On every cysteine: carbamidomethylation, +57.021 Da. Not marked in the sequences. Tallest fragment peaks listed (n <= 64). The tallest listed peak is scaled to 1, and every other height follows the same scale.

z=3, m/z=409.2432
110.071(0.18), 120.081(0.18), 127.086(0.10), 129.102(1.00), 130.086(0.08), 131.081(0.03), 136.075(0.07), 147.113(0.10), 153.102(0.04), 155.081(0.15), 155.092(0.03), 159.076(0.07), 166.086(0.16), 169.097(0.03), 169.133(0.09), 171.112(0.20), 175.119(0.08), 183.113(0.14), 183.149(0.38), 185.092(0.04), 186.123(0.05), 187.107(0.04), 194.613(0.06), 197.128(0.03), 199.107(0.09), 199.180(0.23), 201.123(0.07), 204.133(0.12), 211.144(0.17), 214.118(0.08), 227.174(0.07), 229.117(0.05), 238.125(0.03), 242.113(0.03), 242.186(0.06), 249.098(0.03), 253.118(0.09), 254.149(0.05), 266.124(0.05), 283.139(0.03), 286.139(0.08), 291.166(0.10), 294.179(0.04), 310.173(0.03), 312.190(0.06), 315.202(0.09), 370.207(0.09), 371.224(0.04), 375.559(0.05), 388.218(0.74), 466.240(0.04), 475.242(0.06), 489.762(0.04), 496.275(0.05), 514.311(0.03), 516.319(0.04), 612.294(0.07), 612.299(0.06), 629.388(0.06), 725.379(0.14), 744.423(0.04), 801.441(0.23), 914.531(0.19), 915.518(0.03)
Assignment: TPLLGDLKPSGK
Confidence: 0.99
Mods: none; Formula: C55H96N14O17; Theoretical neutral mass: 1224.7078 Da; Precursor error: -0.0 ppm; Intensity explained: 52%; Precursor neutral mass: 1224.708 Da
Assignments:
110.071(0.18) (?), 120.081(0.18) (?), 127.086(0.10) (?), 129.102(1.00) (y1-H2O), 130.086(0.08) (y1-NH3), 131.081(0.03) (?), 136.075(0.07) (?), 147.113(0.10) (y1), 153.102(0.04) (?), 155.081(0.15) (?), 155.092(0.03) (?), 159.076(0.07) (?), 166.086(0.16) (?), 169.097(0.03) (?), 169.133(0.09) (?), 171.112(0.20) (a2), 175.119(0.08) (?), 183.113(0.14) (?), 183.149(0.38) (?), 185.092(0.04) (?), 186.123(0.05) (y2-H2O), 187.107(0.04) (y2-NH3), 194.613(0.06) (y4++), 197.128(0.03) (?), 199.107(0.09) (b2), 199.180(0.23) (?), 201.123(0.07) (?), 204.133(0.12) (y2), 211.144(0.17) (?), 214.118(0.08) (?), 227.174(0.07) (?), 229.117(0.05) (?), 238.125(0.03) (?), 242.113(0.03) (int. PSG), 242.186(0.06) (?), 249.098(0.03) (?), 253.118(0.09) (?), 254.149(0.05) (?), 266.124(0.05) (?), 283.139(0.03) (?), 286.139(0.08) (int. LGD), 291.166(0.10) (y3), 294.179(0.04) (b3-H2O), 310.173(0.03) (?), 312.190(0.06) (b3), 315.202(0.09) (y6++), 370.207(0.09) (y4-H2O), 371.224(0.04) (?), 375.559(0.05) (y11+++), 388.218(0.74) (y4), 466.240(0.04) (?), 475.242(0.06) (?), 489.762(0.04) (?), 496.275(0.05) (int. PLLGD), 514.311(0.03) (y10++), 516.319(0.04) (y5), 612.294(0.07) (?), 612.299(0.06) (?), 629.388(0.06) (y6), 725.379(0.14) (?), 744.423(0.04) (y7), 801.441(0.23) (y8), 914.531(0.19) (y9), 915.518(0.03) (?)

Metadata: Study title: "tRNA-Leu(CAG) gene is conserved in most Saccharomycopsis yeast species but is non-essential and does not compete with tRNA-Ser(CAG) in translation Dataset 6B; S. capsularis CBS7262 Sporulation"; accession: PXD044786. The sample derives from Saccharomycopsis capsularis. Recorded for this sample: strain: CBS7262; material: cells; treatment: sporulation conditions; medium: YM agar; time: 24 days at 25°C. The protease used was trypsin. Mass spectrometer used: Q Exactive. Fragments with a clear isotope pattern were recalculated as singly charged ions.